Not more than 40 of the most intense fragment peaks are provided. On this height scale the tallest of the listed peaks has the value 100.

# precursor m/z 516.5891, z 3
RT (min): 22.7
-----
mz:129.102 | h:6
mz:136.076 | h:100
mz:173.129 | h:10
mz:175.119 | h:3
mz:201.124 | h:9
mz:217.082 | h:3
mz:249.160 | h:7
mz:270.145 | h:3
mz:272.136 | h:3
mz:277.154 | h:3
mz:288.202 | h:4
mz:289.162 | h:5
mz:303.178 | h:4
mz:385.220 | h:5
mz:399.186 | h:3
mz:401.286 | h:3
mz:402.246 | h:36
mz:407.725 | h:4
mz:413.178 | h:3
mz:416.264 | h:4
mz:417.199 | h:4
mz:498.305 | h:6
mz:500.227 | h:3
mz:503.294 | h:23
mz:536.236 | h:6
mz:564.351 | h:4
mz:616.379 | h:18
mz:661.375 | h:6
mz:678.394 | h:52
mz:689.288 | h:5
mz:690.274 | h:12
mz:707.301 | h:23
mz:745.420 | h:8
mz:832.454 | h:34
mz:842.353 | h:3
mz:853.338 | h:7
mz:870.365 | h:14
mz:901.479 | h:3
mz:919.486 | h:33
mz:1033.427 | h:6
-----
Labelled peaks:
- y2, 289.162
- y3, 402.246
- y5, 678.394
- b4, 536.236
- b6, 707.301
- b7, 870.365
- b8, 1033.427
- y2-NH3, 272.136
- y3-NH3, 385.220
- y4-NH3, 498.305
- b6-H2O, 689.288
- b6-NH3, 690.274
- b7-NH3, 853.338
- internal YI-CO, 249.160
- internal YI, 277.154
- imm(Y), 136.076
Candidate sequences:
1. KYEDNGYYIIRN - 0.99
Chemical formula: C70H102N18O22
Calculated monoisotopic mass: 1546.7416 Da
Precursor error: +2.5 ppm
Share of listed intensity explained: 59%
Cleavages seen: 6 of 11
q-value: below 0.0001
Species: Cellulophaga lytica
Precursor neutral mass: 1546.745 Da
Order not shown by the fragments: K1-D4, N5-G6, R11-N12
Probable co-eluting peptide: ISSELSLAGR (2+), giving y1 175.119, b2 201.124, y3 303.178, y4 416.264, b4 417.199, y5 503.294, y6 616.379, y7 745.420, y8 832.454, y9 919.486

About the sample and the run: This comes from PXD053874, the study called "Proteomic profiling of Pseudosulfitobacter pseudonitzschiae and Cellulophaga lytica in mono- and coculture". Species in the dataset: Cellulophaga lytica and Pseudosulfitobacter pseudonitzschiae. Recorded for this sample: material: cells from agar colonies; medium: RMAR agar (1.2% agar). The sample was digested using trypsin. These are HCD spectra acquired on Orbitrap Exploris 480.